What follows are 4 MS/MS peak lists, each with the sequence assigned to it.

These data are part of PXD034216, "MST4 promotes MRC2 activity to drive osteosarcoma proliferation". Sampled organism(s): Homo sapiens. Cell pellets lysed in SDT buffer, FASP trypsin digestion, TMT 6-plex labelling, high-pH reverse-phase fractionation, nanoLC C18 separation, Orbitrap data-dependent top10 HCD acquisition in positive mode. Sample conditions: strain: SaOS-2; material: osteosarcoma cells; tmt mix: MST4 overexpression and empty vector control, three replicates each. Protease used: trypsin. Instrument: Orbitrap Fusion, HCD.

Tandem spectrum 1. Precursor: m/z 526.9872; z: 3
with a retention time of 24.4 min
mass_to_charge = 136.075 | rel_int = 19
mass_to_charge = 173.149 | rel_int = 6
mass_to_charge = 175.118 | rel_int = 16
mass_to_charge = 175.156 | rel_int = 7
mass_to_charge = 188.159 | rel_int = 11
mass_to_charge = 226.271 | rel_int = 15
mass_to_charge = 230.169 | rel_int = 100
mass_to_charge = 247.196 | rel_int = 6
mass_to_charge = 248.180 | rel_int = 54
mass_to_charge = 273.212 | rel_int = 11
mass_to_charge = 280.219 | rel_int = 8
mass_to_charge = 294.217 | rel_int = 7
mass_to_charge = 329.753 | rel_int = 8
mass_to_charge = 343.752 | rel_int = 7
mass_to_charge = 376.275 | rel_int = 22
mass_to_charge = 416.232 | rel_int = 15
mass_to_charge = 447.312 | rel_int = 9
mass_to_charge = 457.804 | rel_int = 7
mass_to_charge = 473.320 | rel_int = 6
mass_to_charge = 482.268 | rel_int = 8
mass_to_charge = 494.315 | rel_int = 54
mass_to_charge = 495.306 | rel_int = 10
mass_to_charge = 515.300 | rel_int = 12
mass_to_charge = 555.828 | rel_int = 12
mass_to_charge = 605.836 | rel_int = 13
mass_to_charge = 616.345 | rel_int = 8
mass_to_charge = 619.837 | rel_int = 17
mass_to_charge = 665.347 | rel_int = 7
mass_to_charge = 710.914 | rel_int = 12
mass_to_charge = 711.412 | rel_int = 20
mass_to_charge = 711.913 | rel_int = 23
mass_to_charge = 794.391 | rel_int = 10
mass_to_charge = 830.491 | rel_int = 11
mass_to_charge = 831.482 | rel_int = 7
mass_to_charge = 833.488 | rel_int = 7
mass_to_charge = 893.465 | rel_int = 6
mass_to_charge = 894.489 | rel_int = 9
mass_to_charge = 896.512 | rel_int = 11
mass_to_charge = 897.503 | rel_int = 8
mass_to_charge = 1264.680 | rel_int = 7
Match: (+229.16)-K(+229.16)VVEEC(+57.02)K(+229.16) (strong, 90%)
Observed mass: 1577.940 Da
Peaks accounted for:
mass_to_charge = 136.075 | rel_int = 19 | ann = n/a
mass_to_charge = 173.149 | rel_int = 6 | ann = n/a
mass_to_charge = 175.118 | rel_int = 16 | ann = n/a
mass_to_charge = 175.156 | rel_int = 7 | ann = n/a
mass_to_charge = 188.159 | rel_int = 11 | ann = n/a
mass_to_charge = 226.271 | rel_int = 15 | ann = n/a
mass_to_charge = 230.169 | rel_int = 100 | ann = intact tag
mass_to_charge = 247.196 | rel_int = 6 | ann = n/a
mass_to_charge = 248.180 | rel_int = 54 | ann = n/a
mass_to_charge = 273.212 | rel_int = 11 | ann = n/a
mass_to_charge = 280.219 | rel_int = 8 | ann = n/a
mass_to_charge = 294.217 | rel_int = 7 | ann = b1(2+)
mass_to_charge = 329.753 | rel_int = 8 | ann = n/a
mass_to_charge = 343.752 | rel_int = 7 | ann = b2(2+)
mass_to_charge = 376.275 | rel_int = 22 | ann = y1
mass_to_charge = 416.232 | rel_int = 15 | ann = n/a
mass_to_charge = 447.312 | rel_int = 9 | ann = n/a
mass_to_charge = 457.804 | rel_int = 7 | ann = b4(2+)
mass_to_charge = 473.320 | rel_int = 6 | ann = n/a
mass_to_charge = 482.268 | rel_int = 8 | ann = n/a
mass_to_charge = 494.315 | rel_int = 54 | ann = n/a
mass_to_charge = 495.306 | rel_int = 10 | ann = n/a
mass_to_charge = 515.300 | rel_int = 12 | ann = n/a
mass_to_charge = 555.828 | rel_int = 12 | ann = n/a
mass_to_charge = 605.836 | rel_int = 13 | ann = n/a
mass_to_charge = 616.345 | rel_int = 8 | ann = n/a
mass_to_charge = 619.837 | rel_int = 17 | ann = n/a
mass_to_charge = 665.347 | rel_int = 7 | ann = y3
mass_to_charge = 710.914 | rel_int = 12 | ann = n/a
mass_to_charge = 711.412 | rel_int = 20 | ann = n/a
mass_to_charge = 711.913 | rel_int = 23 | ann = n/a
mass_to_charge = 794.391 | rel_int = 10 | ann = y4
mass_to_charge = 830.491 | rel_int = 11 | ann = n/a
mass_to_charge = 831.482 | rel_int = 7 | ann = n/a
mass_to_charge = 833.488 | rel_int = 7 | ann = n/a
mass_to_charge = 893.465 | rel_int = 6 | ann = y5
mass_to_charge = 894.489 | rel_int = 9 | ann = n/a
mass_to_charge = 896.512 | rel_int = 11 | ann = n/a
mass_to_charge = 897.503 | rel_int = 8 | ann = n/a
mass_to_charge = 1264.680 | rel_int = 7 | ann = n/a

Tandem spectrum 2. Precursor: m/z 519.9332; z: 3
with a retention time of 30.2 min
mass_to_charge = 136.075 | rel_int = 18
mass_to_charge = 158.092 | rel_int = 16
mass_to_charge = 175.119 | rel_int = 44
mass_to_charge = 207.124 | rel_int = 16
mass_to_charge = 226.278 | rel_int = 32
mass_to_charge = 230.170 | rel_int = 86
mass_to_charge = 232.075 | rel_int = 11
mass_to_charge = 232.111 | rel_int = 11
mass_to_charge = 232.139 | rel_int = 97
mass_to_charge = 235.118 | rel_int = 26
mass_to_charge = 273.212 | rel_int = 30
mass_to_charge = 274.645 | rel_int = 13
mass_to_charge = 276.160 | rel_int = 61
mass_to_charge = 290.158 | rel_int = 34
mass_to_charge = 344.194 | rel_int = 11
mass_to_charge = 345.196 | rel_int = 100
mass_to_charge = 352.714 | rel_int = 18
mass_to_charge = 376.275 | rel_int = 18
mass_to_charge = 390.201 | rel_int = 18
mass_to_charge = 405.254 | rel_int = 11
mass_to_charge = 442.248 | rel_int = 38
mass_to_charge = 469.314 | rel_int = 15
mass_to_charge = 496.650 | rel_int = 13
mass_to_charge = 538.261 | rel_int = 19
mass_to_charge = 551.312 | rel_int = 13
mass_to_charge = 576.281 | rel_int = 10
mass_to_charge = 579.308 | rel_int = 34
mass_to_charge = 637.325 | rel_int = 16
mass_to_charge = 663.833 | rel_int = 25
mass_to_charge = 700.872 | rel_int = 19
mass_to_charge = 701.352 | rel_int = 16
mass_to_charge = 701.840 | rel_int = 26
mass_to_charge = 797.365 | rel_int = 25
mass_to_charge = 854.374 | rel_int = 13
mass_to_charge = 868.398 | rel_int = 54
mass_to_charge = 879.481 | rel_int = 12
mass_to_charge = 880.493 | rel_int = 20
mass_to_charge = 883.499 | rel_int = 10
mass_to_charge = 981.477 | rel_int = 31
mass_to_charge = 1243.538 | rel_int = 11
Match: (+229.16)-C(+57.02)WYDK(+229.16)DGR (very strong, 99%)
Observed mass: 1556.778 Da
Peaks accounted for:
mass_to_charge = 136.075 | rel_int = 18 | ann = Y immonium
mass_to_charge = 158.092 | rel_int = 16 | ann = y1-NH3
mass_to_charge = 175.119 | rel_int = 44 | ann = y1
mass_to_charge = 207.124 | rel_int = 16 | ann = n/a
mass_to_charge = 226.278 | rel_int = 32 | ann = n/a
mass_to_charge = 230.170 | rel_int = 86 | ann = intact tag
mass_to_charge = 232.075 | rel_int = 11 | ann = n/a
mass_to_charge = 232.111 | rel_int = 11 | ann = n/a
mass_to_charge = 232.139 | rel_int = 97 | ann = y2
mass_to_charge = 235.118 | rel_int = 26 | ann = n/a
mass_to_charge = 273.212 | rel_int = 30 | ann = n/a
mass_to_charge = 274.645 | rel_int = 13 | ann = n/a
mass_to_charge = 276.160 | rel_int = 61 | ann = n/a
mass_to_charge = 290.158 | rel_int = 34 | ann = n/a
mass_to_charge = 344.194 | rel_int = 11 | ann = n/a
mass_to_charge = 345.196 | rel_int = 100 | ann = n/a
mass_to_charge = 352.714 | rel_int = 18 | ann = y4(2+)
mass_to_charge = 376.275 | rel_int = 18 | ann = n/a
mass_to_charge = 390.201 | rel_int = 18 | ann = b1
mass_to_charge = 405.254 | rel_int = 11 | ann = n/a
mass_to_charge = 442.248 | rel_int = 38 | ann = n/a
mass_to_charge = 469.314 | rel_int = 15 | ann = n/a
mass_to_charge = 496.650 | rel_int = 13 | ann = n/a
mass_to_charge = 538.261 | rel_int = 19 | ann = n/a
mass_to_charge = 551.312 | rel_int = 13 | ann = n/a
mass_to_charge = 576.281 | rel_int = 10 | ann = b2
mass_to_charge = 579.308 | rel_int = 34 | ann = n/a
mass_to_charge = 637.325 | rel_int = 16 | ann = n/a
mass_to_charge = 663.833 | rel_int = 25 | ann = b6(2+)
mass_to_charge = 700.872 | rel_int = 19 | ann = n/a
mass_to_charge = 701.352 | rel_int = 16 | ann = n/a
mass_to_charge = 701.840 | rel_int = 26 | ann = n/a
mass_to_charge = 797.365 | rel_int = 25 | ann = n/a
mass_to_charge = 854.374 | rel_int = 13 | ann = b4
mass_to_charge = 868.398 | rel_int = 54 | ann = n/a
mass_to_charge = 879.481 | rel_int = 12 | ann = n/a
mass_to_charge = 880.493 | rel_int = 20 | ann = n/a
mass_to_charge = 883.499 | rel_int = 10 | ann = n/a
mass_to_charge = 981.477 | rel_int = 31 | ann = n/a
mass_to_charge = 1243.538 | rel_int = 11 | ann = n/a

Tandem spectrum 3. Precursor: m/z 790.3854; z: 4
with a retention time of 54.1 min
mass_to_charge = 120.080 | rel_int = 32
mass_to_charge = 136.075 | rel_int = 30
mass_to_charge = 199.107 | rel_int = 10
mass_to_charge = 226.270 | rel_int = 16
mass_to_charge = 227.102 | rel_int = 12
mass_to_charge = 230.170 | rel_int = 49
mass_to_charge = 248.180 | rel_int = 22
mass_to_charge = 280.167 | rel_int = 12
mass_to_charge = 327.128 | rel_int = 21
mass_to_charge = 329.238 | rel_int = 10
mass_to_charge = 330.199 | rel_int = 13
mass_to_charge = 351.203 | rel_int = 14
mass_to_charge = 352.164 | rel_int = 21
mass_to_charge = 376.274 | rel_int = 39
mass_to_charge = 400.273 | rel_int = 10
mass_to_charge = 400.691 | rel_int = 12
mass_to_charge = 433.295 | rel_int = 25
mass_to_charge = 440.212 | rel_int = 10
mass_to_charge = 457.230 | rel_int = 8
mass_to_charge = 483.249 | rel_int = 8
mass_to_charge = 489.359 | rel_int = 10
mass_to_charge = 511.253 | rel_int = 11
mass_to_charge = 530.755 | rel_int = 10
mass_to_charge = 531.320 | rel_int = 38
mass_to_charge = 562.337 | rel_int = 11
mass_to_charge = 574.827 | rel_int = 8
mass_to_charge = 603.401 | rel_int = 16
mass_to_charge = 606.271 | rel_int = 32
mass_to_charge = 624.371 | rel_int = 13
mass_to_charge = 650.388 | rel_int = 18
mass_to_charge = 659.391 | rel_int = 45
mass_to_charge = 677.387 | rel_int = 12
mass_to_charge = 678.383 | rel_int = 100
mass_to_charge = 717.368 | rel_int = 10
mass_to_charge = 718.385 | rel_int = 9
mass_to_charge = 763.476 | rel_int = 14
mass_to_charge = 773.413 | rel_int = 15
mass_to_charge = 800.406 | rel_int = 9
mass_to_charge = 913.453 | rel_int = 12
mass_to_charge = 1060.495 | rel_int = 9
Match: (+229.16)-DTC(+57.02)PPLM(+15.99)LYNPTTYQMDVNPEGK(+229.16) (strong, 90%)
Observed mass: 3157.512 Da
Peaks accounted for:
mass_to_charge = 120.080 | rel_int = 32 | ann = n/a
mass_to_charge = 136.075 | rel_int = 30 | ann = Y immonium
mass_to_charge = 199.107 | rel_int = 10 | ann = n/a
mass_to_charge = 226.270 | rel_int = 16 | ann = n/a
mass_to_charge = 227.102 | rel_int = 12 | ann = n/a
mass_to_charge = 230.170 | rel_int = 49 | ann = intact tag
mass_to_charge = 248.180 | rel_int = 22 | ann = n/a
mass_to_charge = 280.167 | rel_int = 12 | ann = n/a
mass_to_charge = 327.128 | rel_int = 21 | ann = n/a
mass_to_charge = 329.238 | rel_int = 10 | ann = n/a
mass_to_charge = 330.199 | rel_int = 13 | ann = y4(2+)
mass_to_charge = 351.203 | rel_int = 14 | ann = n/a
mass_to_charge = 352.164 | rel_int = 21 | ann = n/a
mass_to_charge = 376.274 | rel_int = 39 | ann = y1
mass_to_charge = 400.273 | rel_int = 10 | ann = n/a
mass_to_charge = 400.691 | rel_int = 12 | ann = n/a
mass_to_charge = 433.295 | rel_int = 25 | ann = y2
mass_to_charge = 440.212 | rel_int = 10 | ann = internal VNPE
mass_to_charge = 457.230 | rel_int = 8 | ann = n/a
mass_to_charge = 483.249 | rel_int = 8 | ann = n/a
mass_to_charge = 489.359 | rel_int = 10 | ann = n/a
mass_to_charge = 511.253 | rel_int = 11 | ann = n/a
mass_to_charge = 530.755 | rel_int = 10 | ann = n/a
mass_to_charge = 531.320 | rel_int = 38 | ann = n/a
mass_to_charge = 562.337 | rel_int = 11 | ann = y3
mass_to_charge = 574.827 | rel_int = 8 | ann = n/a
mass_to_charge = 603.401 | rel_int = 16 | ann = n/a
mass_to_charge = 606.271 | rel_int = 32 | ann = b3
mass_to_charge = 624.371 | rel_int = 13 | ann = n/a
mass_to_charge = 650.388 | rel_int = 18 | ann = n/a
mass_to_charge = 659.391 | rel_int = 45 | ann = y4
mass_to_charge = 677.387 | rel_int = 12 | ann = n/a
mass_to_charge = 678.383 | rel_int = 100 | ann = n/a
mass_to_charge = 717.368 | rel_int = 10 | ann = n/a
mass_to_charge = 718.385 | rel_int = 9 | ann = n/a
mass_to_charge = 763.476 | rel_int = 14 | ann = n/a
mass_to_charge = 773.413 | rel_int = 15 | ann = n/a
mass_to_charge = 800.406 | rel_int = 9 | ann = n/a
mass_to_charge = 913.453 | rel_int = 12 | ann = b6
mass_to_charge = 1060.495 | rel_int = 9 | ann = b7

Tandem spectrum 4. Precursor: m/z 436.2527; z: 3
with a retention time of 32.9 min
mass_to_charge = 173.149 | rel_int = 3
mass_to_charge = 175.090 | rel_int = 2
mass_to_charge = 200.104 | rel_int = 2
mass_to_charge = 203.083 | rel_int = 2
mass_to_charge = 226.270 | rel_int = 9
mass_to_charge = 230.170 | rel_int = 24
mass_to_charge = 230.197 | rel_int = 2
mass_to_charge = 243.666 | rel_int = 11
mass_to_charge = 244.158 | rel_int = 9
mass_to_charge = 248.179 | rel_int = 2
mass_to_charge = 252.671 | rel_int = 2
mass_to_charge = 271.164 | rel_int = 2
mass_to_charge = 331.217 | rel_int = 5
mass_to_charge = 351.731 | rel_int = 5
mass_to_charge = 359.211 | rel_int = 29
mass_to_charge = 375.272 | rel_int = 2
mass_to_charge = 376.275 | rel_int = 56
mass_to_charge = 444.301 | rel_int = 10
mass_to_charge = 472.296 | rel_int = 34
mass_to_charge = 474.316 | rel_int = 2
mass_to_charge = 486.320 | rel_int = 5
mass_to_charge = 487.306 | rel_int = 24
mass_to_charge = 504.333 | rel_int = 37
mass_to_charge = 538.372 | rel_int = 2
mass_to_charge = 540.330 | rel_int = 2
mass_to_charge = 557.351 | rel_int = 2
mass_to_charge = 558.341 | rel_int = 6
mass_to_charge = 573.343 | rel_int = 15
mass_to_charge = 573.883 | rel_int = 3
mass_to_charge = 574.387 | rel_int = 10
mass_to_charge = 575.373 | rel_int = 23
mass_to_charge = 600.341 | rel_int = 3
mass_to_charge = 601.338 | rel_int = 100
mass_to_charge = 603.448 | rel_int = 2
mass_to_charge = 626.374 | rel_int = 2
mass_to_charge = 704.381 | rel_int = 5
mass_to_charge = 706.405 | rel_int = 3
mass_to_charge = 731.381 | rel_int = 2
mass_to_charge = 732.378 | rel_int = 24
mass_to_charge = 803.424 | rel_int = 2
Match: (+229.16)-EIEMAQK(+229.16) (very strong, 98%)
Observed mass: 1305.736 Da
Peaks accounted for:
mass_to_charge = 173.149 | rel_int = 3 | ann = n/a
mass_to_charge = 175.090 | rel_int = 2 | ann = internal MA-CO
mass_to_charge = 200.104 | rel_int = 2 | ann = internal AQ
mass_to_charge = 203.083 | rel_int = 2 | ann = internal MA
mass_to_charge = 226.270 | rel_int = 9 | ann = n/a
mass_to_charge = 230.170 | rel_int = 24 | ann = intact tag
mass_to_charge = 230.197 | rel_int = 2 | ann = n/a
mass_to_charge = 243.666 | rel_int = 11 | ann = n/a
mass_to_charge = 244.158 | rel_int = 9 | ann = y2-NH3(2+)
mass_to_charge = 248.179 | rel_int = 2 | ann = n/a
mass_to_charge = 252.671 | rel_int = 2 | ann = y2(2+)
mass_to_charge = 271.164 | rel_int = 2 | ann = n/a
mass_to_charge = 331.217 | rel_int = 5 | ann = a1
mass_to_charge = 351.731 | rel_int = 5 | ann = n/a
mass_to_charge = 359.211 | rel_int = 29 | ann = b1
mass_to_charge = 375.272 | rel_int = 2 | ann = n/a
mass_to_charge = 376.275 | rel_int = 56 | ann = y1
mass_to_charge = 444.301 | rel_int = 10 | ann = a2
mass_to_charge = 472.296 | rel_int = 34 | ann = b2
mass_to_charge = 474.316 | rel_int = 2 | ann = n/a
mass_to_charge = 486.320 | rel_int = 5 | ann = y2-H2O
mass_to_charge = 487.306 | rel_int = 24 | ann = y2-NH3
mass_to_charge = 504.333 | rel_int = 37 | ann = y2
mass_to_charge = 538.372 | rel_int = 2 | ann = n/a
mass_to_charge = 540.330 | rel_int = 2 | ann = n/a
mass_to_charge = 557.351 | rel_int = 2 | ann = n/a
mass_to_charge = 558.341 | rel_int = 6 | ann = y3-NH3
mass_to_charge = 573.343 | rel_int = 15 | ann = a3
mass_to_charge = 573.883 | rel_int = 3 | ann = n/a
mass_to_charge = 574.387 | rel_int = 10 | ann = n/a
mass_to_charge = 575.373 | rel_int = 23 | ann = y3
mass_to_charge = 600.341 | rel_int = 3 | ann = n/a
mass_to_charge = 601.338 | rel_int = 100 | ann = b3
mass_to_charge = 603.448 | rel_int = 2 | ann = n/a
mass_to_charge = 626.374 | rel_int = 2 | ann = n/a
mass_to_charge = 704.381 | rel_int = 5 | ann = a4
mass_to_charge = 706.405 | rel_int = 3 | ann = y4
mass_to_charge = 731.381 | rel_int = 2 | ann = n/a
mass_to_charge = 732.378 | rel_int = 24 | ann = b4
mass_to_charge = 803.424 | rel_int = 2 | ann = n/a